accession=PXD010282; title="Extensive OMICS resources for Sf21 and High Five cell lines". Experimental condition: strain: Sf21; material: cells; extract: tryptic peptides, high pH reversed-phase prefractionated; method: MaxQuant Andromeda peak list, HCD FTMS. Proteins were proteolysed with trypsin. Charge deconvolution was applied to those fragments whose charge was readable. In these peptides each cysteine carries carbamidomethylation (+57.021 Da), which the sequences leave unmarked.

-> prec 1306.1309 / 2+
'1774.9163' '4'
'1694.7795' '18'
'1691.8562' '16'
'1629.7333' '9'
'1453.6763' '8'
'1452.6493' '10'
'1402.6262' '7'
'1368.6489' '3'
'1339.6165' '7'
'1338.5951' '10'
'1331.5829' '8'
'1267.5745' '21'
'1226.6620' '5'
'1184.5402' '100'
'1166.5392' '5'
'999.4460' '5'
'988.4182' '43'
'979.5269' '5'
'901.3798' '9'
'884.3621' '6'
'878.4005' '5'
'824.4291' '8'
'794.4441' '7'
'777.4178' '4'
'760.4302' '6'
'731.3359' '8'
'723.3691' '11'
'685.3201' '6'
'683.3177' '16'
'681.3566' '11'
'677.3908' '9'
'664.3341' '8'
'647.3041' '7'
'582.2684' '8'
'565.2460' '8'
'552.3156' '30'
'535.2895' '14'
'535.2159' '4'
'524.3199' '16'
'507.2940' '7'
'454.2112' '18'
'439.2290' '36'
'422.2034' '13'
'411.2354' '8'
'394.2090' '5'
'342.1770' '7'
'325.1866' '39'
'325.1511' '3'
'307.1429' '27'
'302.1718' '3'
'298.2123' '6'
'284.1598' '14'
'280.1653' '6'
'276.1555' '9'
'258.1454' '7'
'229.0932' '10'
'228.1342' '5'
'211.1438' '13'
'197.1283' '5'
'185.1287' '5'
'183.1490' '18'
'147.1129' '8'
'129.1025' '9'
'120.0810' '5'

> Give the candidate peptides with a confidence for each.
TSLPLNNIELNAM(ox)PVSW(diox)TQFCK, 90%

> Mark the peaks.
- immonium F, 120.08
- y1-H2O, 129.10
- y1, 147.11
- b3-H2O, 284.16
- b3, 302.17
- y2, 307.14
- int PLN, 325.19
- int LNN, 342.18
- int PLNN, 439.23
- y3, 454.21
- int SW(diox)TQ, 535.22
- int PLNNI, 552.32
- y4-NH3, 565.25
- y4, 582.27
- int PLNNIE, 681.36
- y5, 683.32
- b7-NH3, 723.37
- int PVSW(diox)TQ, 731.34
- y6-NH3, 884.36
- y6, 901.38
- y7, 988.42
- y9-H2O, 1166.54
- y9, 1184.54
- y10-CH4SO, 1267.57
- y10, 1331.58
- y11, 1402.63
- y12-CH4SO, 1452.65
- y13, 1629.73
- y14-CH4SO, 1694.78

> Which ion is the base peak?
m/z 1184.5402 is identified as y9, representing the last 9 residues (PVSWTQFCK), charge 1+.

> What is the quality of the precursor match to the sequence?
The m/z should be 1306.1302 in theory, so the error is +0.6 ppm.

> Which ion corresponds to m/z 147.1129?
The peak at m/z 147.1129 comes from y1, that is, the last residue (K), charge 1+.

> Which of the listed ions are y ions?
y1, y2, y3, y4, y5, y6, y7, y9, y10, y11 and y13.